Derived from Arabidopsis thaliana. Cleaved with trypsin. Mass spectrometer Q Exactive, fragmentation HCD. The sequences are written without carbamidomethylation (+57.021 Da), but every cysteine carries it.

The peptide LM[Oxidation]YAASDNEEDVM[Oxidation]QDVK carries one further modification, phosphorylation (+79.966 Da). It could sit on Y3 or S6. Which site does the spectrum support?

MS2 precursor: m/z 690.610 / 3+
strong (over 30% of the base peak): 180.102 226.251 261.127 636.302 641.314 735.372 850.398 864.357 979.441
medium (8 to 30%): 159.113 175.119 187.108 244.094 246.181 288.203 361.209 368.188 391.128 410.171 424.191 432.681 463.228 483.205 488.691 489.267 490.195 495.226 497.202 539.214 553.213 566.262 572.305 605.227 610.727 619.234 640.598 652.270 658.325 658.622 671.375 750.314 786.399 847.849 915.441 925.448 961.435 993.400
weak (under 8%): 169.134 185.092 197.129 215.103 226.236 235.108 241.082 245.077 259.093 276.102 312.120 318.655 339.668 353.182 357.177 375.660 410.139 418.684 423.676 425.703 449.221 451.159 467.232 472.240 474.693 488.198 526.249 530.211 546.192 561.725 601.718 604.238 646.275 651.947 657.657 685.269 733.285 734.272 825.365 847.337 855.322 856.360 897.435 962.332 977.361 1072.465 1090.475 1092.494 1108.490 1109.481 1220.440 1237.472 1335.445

The modification is placed on S6, which gives LM[Oxidation]YAAS[Phospho]DNEEDVM[Oxidation]QDVK. Placement on S6 fits b3 at 424.191, b4 at 495.226 and b5 at 566.262; placement on Y3 does not.

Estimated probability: 99%
Assignments:
- y2, 246.181
- y3, 361.209
- y4, 489.267
- y5, 636.302
- y5²⁺, 318.655
- y6, 735.372
- y6²⁺, 368.188
- y7, 850.398
- y7²⁺, 425.703
- y8, 979.441
- y9, 1108.490
- b2, 261.127
- b3, 424.191
- b4, 495.226
- b5, 566.262
- b8, 962.332
- b11, 1335.445
- y4-NH3, 472.240
- y5-CH4SO, 572.305
- y6-CH4SO, 671.375
- y7-CH4SO, 786.399
- y8-CH4SO, 915.441
- y8-H2O, 961.435
- y9-H2O, 1090.475
- y15-H3PO4²⁺, 856.360
- b2-CH4SO, 197.129
- b7-H3PO4, 750.314
- b8-H3PO4, 864.357
- b9-H3PO4, 993.400
- b11-H3PO4, 1237.472
- a4, 467.232
- int. DV-CO, 187.108
- int. DV, 215.103
- int. YA, 235.108
- int. EE-H2O, 241.082
- int. NE, 244.094
- int. ED, 245.077
- int. EE, 259.093
- int. M[Oxidation]Q, 276.102
- int. M[Oxidation]QD, 391.128
- int. DVM[Oxidation]Q, 490.195